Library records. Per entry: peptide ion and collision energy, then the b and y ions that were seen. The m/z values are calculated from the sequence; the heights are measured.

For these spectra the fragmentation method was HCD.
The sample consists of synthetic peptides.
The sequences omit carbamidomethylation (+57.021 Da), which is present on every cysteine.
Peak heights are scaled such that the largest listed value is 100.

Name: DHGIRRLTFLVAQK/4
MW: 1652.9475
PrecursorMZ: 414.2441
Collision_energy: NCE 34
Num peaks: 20
147.1128 72 y1
173.6079 2 y3++
223.1421 4 y4++
245.8051 1 b6+++
253.0931 25 b2
275.1714 12 y2
317.1824 6 b8+++
346.2085 52 y3
366.2052 17 b9+++
403.8999 15 b10+++
436.9227 3 b11+++
445.2769 29 y4
467.9612 17 y12+++
475.2700 15 b8++
513.6475 7 y13+++
548.8041 79 b9++
558.3610 3 y5
605.3462 100 b10++
654.8804 46 b11++
690.3989 18 b12++

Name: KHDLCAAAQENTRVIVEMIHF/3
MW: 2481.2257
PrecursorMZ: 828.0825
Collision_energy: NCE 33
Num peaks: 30
166.0863 10 y1
266.1612 18 b2
303.1452 100 y2
363.1736 4 b6++
381.1881 10 b3
416.2292 5 y3
494.2722 6 b4
547.2697 4 y4
654.3028 3 b5
676.3123 3 y5
679.8661 2 y11++
725.3399 4 b6
748.3572 3 b13++
775.3807 2 y6
796.3770 4 b7
797.8914 4 b14++
808.4167 2 y13++
843.9352 1 y14++
854.4334 7 b15++
867.4141 3 b8
879.4538 2 y15++
903.9676 8 b16++
914.9724 3 y16++
968.4889 28 b17++
994.9877 4 y17++
995.4727 4 b9
1034.0092 27 b18++
1051.5297 4 y18++
1090.5511 12 b19++
1109.0432 7 y19++

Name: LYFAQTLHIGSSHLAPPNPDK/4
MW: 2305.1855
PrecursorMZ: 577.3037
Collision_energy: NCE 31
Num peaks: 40
147.1128 9 y1
262.1397 3 y2
277.1547 29 b2
334.1741 11 y6++
359.1925 22 y3
424.2231 2 b3
473.2354 4 y4
490.5880 1 y14+++
494.7642 6 y9++
495.2602 2 b4
528.2827 1 y15+++
538.2802 1 y10++
561.9653 2 y16+++
570.2882 12 y5
581.7962 6 y11++
604.6515 5 y17+++
610.3069 11 y12++
628.3305 19 y18+++
666.8489 10 y13++
667.3409 100 y6
677.3533 32 y19+++
682.3583 16 b19+++
728.3726 3 b13++
731.7078 5 y20+++
735.3784 25 y14++
738.3781 39 y7
791.9205 10 y15++
837.4505 2 b7
842.4443 17 y16++
851.4622 15 y8
906.4736 7 y17++
917.4860 2 b17++
941.9921 9 y18++
974.5094 2 b8
988.5211 1 y9
1015.5264 2 y19++
1075.5531 1 y10
1162.5851 1 y11
1219.6066 6 y12
1332.6907 3 y13

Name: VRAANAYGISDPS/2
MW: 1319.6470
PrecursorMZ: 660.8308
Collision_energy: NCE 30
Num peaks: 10
106.0499 2 y1
203.1026 100 y2
318.1296 8 y3
402.2116 4 b8++
583.3311 6 b6
746.3944 9 b7
803.4158 19 b8
916.4999 12 b9
1003.5320 8 b10
1118.5588 58 b11

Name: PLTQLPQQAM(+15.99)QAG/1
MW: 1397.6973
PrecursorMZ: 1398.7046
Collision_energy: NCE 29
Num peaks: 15
312.1918 2 b3
422.1704 2 y4
440.2504 12 b4
553.3344 23 b5
621.2661 3 y6
650.3872 5 b6
778.4457 9 b7
846.3774 100 y8
906.5043 10 b8
959.4615 14 y9
977.5414 15 b9
1087.5200 1 y10
1124.5769 6 b10
1252.6354 7 b11
1323.6726 8 b12

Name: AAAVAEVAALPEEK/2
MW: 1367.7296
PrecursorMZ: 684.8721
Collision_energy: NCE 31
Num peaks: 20
143.0815 17 b2
147.1128 2 y1
214.1186 59 b3
276.1554 10 y2
313.1870 25 b4
384.2242 11 b5
405.1980 2 y3
502.2508 100 y4
513.2667 16 b6
612.3351 8 b7
615.3348 16 y5
683.3723 6 b8
686.3719 20 y6
754.4094 5 b9
757.4091 36 y7
856.4775 21 y8
985.5201 19 y9
1056.5571 35 y10
1155.6256 5 y11
1226.6627 2 y12

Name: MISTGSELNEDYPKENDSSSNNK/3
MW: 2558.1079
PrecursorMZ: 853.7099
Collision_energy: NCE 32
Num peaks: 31
147.1128 11 y1
245.1318 97 b2
261.1557 22 y2
332.1638 29 b3
375.1987 12 y3
549.2627 18 y5
561.7547 5 y10++
610.2811 28 y11++
636.2947 56 y6
691.8127 18 y12++
749.3262 9 y13++
751.3217 14 y7
813.8475 8 y14++
865.3646 31 y8
870.8690 35 y15++
927.4110 44 y16++
991.9323 16 y17++
994.4072 26 y9
1035.4484 27 y18++
1063.9591 58 y19++
1114.4829 26 y20++
1122.5022 19 y10
1149.9869 27 b21++
1157.9989 98 y21++
1214.5410 6 y22++
1219.5549 100 y11
1382.6183 37 y12
1497.6453 16 y13
1626.6877 10 y14
1740.7307 10 y15
1853.8148 4 y16

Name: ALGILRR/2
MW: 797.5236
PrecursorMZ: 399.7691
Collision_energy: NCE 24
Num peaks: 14
175.1190 95 y1
185.1284 61 b2
242.1499 30 b3
279.1977 9 y4++
307.7085 59 y5++
331.2201 11 y2
355.2340 15 b4
364.2505 73 y6++
444.3041 42 y3
468.3181 5 b5
557.3882 8 y4
614.4097 100 y5
624.4191 64 b6
727.4937 2 y6

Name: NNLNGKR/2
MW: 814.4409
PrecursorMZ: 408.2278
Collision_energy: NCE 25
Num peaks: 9
175.1190 33 y1
229.0931 70 b2
294.1848 6 y5++
342.1772 19 b3
351.2063 51 y6++
360.2354 24 y3
474.2783 83 y4
587.3624 100 y5
701.4053 8 y6